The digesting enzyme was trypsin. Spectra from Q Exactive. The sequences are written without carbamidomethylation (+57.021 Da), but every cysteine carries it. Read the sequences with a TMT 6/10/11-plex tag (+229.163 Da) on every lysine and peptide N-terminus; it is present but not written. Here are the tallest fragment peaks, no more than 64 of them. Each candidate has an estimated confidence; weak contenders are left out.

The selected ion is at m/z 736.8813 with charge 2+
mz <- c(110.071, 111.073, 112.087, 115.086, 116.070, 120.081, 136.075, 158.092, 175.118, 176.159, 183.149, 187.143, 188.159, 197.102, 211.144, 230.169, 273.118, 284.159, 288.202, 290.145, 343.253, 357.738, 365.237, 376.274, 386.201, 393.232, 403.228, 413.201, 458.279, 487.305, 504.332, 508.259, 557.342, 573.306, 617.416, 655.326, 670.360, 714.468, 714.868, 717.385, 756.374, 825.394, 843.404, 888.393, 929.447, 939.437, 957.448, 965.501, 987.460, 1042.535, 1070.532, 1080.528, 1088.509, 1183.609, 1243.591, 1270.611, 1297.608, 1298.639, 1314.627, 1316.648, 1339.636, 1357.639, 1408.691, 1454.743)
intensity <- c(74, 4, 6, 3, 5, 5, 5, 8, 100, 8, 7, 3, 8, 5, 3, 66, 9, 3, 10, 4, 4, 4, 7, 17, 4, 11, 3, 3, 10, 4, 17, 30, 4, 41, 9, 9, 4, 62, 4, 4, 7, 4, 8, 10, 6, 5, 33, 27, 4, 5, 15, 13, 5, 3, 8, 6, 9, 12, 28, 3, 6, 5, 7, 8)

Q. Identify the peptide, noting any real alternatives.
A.
* YDFTSNIIDR [0.99]

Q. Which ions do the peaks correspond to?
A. 112.087: immonium R-NH3, 120.081: immonium F, 136.075: immonium Y, 158.092: y1-NH3, 175.118: y1, 230.169: whole tag, 273.118: y2-NH3, 290.145: y2, 365.237: a1, 386.201: y3-NH3, 393.232: b1, 403.228: y3, 508.259: b2, 655.326: b3, 717.385: y6, 756.374: b4, 825.394: b5-H2O, 843.404: b5, 929.447: a6, 939.437: b6-H2O, 957.448: b6, 965.501: y8, 1042.535: a7, 1070.532: b7, 1080.528: y9, 1183.609: b8, 1298.639: b9

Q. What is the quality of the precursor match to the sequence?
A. Against the calculated m/z of 736.8828, the error is -2.0 ppm.

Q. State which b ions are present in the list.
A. b1, b2, b3, b4, b5, b6, b7, b8 and b9.

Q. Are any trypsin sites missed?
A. No site was missed.

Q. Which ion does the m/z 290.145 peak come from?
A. m/z 290.145 is identified as y2, representing the last 2 residues (DR), charge 1+.